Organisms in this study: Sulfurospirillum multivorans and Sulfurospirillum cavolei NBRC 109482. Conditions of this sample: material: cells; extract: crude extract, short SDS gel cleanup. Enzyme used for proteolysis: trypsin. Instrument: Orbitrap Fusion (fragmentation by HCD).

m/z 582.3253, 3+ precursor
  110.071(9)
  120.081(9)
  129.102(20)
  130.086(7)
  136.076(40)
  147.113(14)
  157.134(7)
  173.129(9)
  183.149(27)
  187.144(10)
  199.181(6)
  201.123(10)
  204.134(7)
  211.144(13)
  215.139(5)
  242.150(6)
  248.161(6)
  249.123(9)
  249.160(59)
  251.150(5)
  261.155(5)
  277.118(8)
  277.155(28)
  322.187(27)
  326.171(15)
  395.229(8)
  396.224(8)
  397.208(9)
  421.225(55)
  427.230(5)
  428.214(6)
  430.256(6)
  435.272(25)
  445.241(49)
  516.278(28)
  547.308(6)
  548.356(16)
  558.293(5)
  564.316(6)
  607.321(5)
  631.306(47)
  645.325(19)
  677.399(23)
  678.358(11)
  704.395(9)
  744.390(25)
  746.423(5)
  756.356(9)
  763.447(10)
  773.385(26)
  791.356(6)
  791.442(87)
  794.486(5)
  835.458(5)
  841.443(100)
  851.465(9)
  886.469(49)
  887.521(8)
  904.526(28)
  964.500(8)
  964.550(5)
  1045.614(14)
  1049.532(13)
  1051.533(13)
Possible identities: {"IAHILENIPLDAPSNK": "99%"}
Theoretical neutral mass: 1743.9519 Da; Error: +1.2 ppm; Backbone bonds with an ion: 12 of 15; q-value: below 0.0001; Taxon: Sulfurospirillum multivorans; Stretches of unproven order: I1-H3, P13-S14
Identified fragments:
110.071,imm. H
129.102,y_1-H2O
130.086,y_1-NH3
147.113,y_1
157.134,a_2
183.149,internal IP-CO
211.144,internal IP
251.150,internal HI
261.155,y_2
322.187,b_3
326.171,internal PLD
396.224,b_7++
397.208,internal PLDA
421.225,y_8++
427.230,y_4-H2O
428.214,y_4-NH3
435.272,b_4
445.241,y_4
516.278,y_5
548.356,b_5
631.306,y_6
677.399,b_6
744.390,y_7
763.447,a_7
791.442,b_7
841.443,y_8
904.526,b_8
Likely interfering peptide: LYIQSYFTK (2+, m/z 581.81): y_2 248.161, b_2 277.155, y_3 395.229, y_4 558.293, y_5 645.325, y_6 773.385, y_7 886.469, y_8 1049.532